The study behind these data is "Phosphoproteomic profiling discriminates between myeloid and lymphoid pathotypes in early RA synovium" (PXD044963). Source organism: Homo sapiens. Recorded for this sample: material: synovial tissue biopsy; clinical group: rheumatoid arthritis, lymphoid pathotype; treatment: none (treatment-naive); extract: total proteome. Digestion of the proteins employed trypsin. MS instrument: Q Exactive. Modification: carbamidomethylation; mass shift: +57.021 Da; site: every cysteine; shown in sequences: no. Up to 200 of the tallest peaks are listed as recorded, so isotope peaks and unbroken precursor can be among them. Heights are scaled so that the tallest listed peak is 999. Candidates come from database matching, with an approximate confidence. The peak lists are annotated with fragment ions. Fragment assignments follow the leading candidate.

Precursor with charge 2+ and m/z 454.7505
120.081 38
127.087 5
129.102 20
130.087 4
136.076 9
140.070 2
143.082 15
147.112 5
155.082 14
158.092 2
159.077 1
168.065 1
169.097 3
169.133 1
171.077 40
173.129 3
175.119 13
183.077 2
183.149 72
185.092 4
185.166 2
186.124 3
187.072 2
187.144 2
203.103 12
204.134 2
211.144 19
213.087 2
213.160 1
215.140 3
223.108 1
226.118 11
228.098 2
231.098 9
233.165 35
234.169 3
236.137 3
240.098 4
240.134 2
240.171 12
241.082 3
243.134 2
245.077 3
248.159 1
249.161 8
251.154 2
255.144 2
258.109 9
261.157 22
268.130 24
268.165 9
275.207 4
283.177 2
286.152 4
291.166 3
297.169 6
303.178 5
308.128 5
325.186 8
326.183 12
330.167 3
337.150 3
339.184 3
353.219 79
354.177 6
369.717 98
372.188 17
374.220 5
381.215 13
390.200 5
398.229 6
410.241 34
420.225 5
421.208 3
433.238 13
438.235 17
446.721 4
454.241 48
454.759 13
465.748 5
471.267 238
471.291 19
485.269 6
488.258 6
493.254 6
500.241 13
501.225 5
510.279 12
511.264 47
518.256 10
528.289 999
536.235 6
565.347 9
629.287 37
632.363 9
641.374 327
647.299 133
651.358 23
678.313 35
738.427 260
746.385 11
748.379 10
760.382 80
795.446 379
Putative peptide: unassigned